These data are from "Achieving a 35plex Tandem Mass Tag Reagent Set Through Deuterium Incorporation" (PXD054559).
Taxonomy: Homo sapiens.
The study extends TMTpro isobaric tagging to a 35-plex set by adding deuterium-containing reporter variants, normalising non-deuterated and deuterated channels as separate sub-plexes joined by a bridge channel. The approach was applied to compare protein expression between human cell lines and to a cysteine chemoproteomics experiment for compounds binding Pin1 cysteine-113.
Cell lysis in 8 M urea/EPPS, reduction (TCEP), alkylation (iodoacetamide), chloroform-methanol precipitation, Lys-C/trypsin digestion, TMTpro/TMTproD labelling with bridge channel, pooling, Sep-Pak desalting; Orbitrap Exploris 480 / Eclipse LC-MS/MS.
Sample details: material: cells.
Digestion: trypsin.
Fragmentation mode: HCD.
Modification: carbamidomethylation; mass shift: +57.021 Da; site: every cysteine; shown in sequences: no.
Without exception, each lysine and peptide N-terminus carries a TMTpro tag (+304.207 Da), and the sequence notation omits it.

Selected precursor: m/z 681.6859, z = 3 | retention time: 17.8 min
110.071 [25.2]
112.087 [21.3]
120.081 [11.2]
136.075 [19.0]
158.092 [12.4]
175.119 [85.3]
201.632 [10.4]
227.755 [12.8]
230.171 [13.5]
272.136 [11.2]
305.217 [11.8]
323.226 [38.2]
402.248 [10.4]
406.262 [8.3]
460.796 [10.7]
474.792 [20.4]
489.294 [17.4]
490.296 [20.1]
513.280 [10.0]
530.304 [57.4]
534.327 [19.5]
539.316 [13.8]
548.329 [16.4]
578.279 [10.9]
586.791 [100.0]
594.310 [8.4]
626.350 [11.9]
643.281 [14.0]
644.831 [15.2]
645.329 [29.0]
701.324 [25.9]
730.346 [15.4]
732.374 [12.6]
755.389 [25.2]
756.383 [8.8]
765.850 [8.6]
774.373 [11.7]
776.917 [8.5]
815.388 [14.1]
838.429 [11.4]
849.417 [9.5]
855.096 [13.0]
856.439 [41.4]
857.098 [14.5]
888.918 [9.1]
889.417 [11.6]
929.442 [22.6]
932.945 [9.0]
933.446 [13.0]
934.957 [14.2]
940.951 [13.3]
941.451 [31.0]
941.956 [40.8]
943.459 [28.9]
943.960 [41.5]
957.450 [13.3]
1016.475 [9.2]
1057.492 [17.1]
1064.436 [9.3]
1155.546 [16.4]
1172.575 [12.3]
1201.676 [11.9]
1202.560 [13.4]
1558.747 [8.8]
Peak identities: 175.119 [y1] | 201.632 [y3²⁺] | 594.310 [y10²⁺] | 644.831 [y11²⁺] | 539.316 [b2] | 626.350 [b3] | 755.389 [b4] | 856.439 [b5] | 934.957 [b14²⁺] | 158.092 [y1-NH3] | 513.280 [y4-H2O] | 730.346 [y6-NH3] | 929.442 [y8-NH3] | 1057.492 [y9-NH3] | 1558.747 [y14-NH3] | 838.429 [b5-H2O] | 112.087 [Imm-R-NH3] | 136.075 [Imm-Y] | 305.217 [cleaved tag]
Proposed peptide: YASETLQAQSEEARR
Reliability: 0.90
Chemical formula: C79[13C]7H140N24[15N]2O31
Mass error: +0.3 ppm
Share of listed intensity explained: 30%
Bonds covered: 6 of 14
Source protein: Pre-mRNA-splicing factor ISY1 homolog (ISY1, Q9ULR0)